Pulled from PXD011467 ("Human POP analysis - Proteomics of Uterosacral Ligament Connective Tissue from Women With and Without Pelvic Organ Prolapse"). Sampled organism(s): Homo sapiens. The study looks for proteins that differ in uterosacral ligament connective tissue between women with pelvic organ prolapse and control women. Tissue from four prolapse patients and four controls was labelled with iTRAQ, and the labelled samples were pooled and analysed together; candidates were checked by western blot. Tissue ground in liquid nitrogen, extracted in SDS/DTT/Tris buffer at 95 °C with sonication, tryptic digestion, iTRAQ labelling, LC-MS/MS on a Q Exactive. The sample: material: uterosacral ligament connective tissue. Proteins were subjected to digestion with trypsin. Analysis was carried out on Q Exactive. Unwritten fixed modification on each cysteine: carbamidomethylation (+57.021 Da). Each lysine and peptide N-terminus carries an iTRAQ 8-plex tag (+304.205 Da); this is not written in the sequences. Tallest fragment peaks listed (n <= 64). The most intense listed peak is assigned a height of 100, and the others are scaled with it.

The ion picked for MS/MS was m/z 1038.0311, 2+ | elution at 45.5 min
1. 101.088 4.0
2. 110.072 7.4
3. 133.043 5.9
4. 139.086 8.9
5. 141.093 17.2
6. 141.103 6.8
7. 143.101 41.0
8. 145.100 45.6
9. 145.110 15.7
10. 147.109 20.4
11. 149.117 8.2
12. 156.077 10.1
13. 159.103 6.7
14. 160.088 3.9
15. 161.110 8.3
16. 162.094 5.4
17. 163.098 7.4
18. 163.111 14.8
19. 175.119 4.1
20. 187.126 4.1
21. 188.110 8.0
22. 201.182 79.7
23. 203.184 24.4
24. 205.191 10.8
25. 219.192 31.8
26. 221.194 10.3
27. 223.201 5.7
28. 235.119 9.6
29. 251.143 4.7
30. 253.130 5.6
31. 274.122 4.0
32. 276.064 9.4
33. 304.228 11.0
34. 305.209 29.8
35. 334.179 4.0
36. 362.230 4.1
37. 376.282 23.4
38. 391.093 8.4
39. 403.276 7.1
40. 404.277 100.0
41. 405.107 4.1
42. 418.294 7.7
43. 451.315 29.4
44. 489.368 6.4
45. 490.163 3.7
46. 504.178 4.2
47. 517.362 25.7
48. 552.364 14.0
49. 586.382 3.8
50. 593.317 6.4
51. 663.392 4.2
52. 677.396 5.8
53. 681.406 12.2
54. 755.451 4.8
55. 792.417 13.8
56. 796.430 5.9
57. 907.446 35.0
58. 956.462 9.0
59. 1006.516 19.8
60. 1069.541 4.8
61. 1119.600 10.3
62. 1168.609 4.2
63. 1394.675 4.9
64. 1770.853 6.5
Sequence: VLCDDVICDETK [very strong, 99%]
Calculated monoisotopic mass: 2074.0536 Da
Precursor error: -2.9 ppm
Explained intensity: 43%
Bond coverage: 11 of 11
Source protein: Collagen alpha-1(I) chain (COL1A1, P02452)
Location: 68-79
Ions assigned:
1. 101.088 4.0 <unknown>
2. 110.072 7.4 <unknown>
3. 133.043 5.9 <imm C(cam)>
4. 139.086 8.9 <unknown>
5. 141.093 17.2 <unknown>
6. 141.103 6.8 <unknown>
7. 143.101 41.0 <unknown>
8. 145.100 45.6 <unknown>
9. 145.110 15.7 <unknown>
10. 147.109 20.4 <unknown>
11. 149.117 8.2 <unknown>
12. 156.077 10.1 <unknown>
13. 159.103 6.7 <unknown>
14. 160.088 3.9 <unknown>
15. 161.110 8.3 <unknown>
16. 162.094 5.4 <unknown>
17. 163.098 7.4 <unknown>
18. 163.111 14.8 <unknown>
19. 175.119 4.1 <unknown>
20. 187.126 4.1 <unknown>
21. 188.110 8.0 <unknown>
22. 201.182 79.7 <unknown>
23. 203.184 24.4 <unknown>
24. 205.191 10.8 <unknown>
25. 219.192 31.8 <unknown>
26. 221.194 10.3 <unknown>
27. 223.201 5.7 <unknown>
28. 235.119 9.6 <unknown>
29. 251.143 4.7 <unknown>
30. 253.130 5.6 <unknown>
31. 274.122 4.0 <unknown>
32. 276.064 9.4 <unknown>
33. 304.228 11.0 <unknown>
34. 305.209 29.8 <whole tag>
35. 334.179 4.0 <unknown>
36. 362.230 4.1 <unknown>
37. 376.282 23.4 <a1>
38. 391.093 8.4 <int. CDD>
39. 403.276 7.1 <unknown>
40. 404.277 100.0 <b1>
41. 405.107 4.1 <int. CDE>
42. 418.294 7.7 <unknown>
43. 451.315 29.4 <y1>
44. 489.368 6.4 <a2>
45. 490.163 3.7 <unknown>
46. 504.178 4.2 <unknown>
47. 517.362 25.7 <b2>
48. 552.364 14.0 <y2>
49. 586.382 3.8 <unknown>
50. 593.317 6.4 <unknown>
51. 663.392 4.2 <y3-H2O>
52. 677.396 5.8 <b3>
53. 681.406 12.2 <y3>
54. 755.451 4.8 <unknown>
55. 792.417 13.8 <b4>
56. 796.430 5.9 <y4>
57. 907.446 35.0 <b5>
58. 956.462 9.0 <y5>
59. 1006.516 19.8 <b6>
60. 1069.541 4.8 <y6>
61. 1119.600 10.3 <b7>
62. 1168.609 4.2 <y7>
63. 1394.675 4.9 <b9>
64. 1770.853 6.5 <unknown>